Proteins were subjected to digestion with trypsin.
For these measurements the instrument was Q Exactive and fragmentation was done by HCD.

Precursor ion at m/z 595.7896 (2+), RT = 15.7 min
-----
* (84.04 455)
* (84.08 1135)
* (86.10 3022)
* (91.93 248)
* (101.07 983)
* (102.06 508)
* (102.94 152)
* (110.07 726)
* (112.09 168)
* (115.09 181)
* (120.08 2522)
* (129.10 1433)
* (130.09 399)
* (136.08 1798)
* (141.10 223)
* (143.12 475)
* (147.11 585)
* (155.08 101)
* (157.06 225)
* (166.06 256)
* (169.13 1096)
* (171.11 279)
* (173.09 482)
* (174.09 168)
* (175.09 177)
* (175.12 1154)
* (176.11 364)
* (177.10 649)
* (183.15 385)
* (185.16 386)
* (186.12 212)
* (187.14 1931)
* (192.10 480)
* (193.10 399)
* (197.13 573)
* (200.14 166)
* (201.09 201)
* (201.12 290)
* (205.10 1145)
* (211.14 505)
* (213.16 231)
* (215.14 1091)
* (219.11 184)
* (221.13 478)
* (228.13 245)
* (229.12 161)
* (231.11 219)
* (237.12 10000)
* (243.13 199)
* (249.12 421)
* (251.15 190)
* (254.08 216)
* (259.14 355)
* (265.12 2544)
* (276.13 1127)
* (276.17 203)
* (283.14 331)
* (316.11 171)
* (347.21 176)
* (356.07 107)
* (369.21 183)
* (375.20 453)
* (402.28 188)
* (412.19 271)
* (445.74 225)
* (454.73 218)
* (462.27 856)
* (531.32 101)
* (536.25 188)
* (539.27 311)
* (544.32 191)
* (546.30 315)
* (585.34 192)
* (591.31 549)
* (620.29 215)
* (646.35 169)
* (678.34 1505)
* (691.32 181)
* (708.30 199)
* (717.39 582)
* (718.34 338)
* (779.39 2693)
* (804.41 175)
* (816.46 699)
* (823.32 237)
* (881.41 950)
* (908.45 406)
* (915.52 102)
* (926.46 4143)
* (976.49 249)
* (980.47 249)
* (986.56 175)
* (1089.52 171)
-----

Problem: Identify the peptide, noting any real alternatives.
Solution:
* TYFTSESVTR	0.99

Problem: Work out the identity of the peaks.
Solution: immonium E-H2O = 84.04 | immonium E = 102.06 | immonium R-NH3 = 112.09 | immonium F = 120.08 | immonium Y = 136.08 | y1 = 175.12 | int VT = 201.12 | int FT-CO = 221.13 | int FT-H2O = 231.11 | a2 = 237.12 | int FT = 249.12 | y2-NH3 = 259.14 | b2 = 265.12 | y2 = 276.17 | b3 = 412.19 | y8-H2O^2 = 454.73 | y4 = 462.27 | y5 = 591.31 | y6 = 678.34 | y7 = 779.39 | y8-H2O = 908.45 | y8 = 926.46 | y9 = 1089.52

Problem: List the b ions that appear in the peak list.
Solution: b2 and b3.

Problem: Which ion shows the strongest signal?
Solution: The ion observed at m/z 237.12 is a2. It represents the first 2 residues (TY), charge 1+, minus CO.

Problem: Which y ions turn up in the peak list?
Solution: y1, y2, y4, y5, y6, y7, y8 and y9.

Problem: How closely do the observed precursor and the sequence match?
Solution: The m/z calculates to 595.7880, so the error is +2.6 ppm.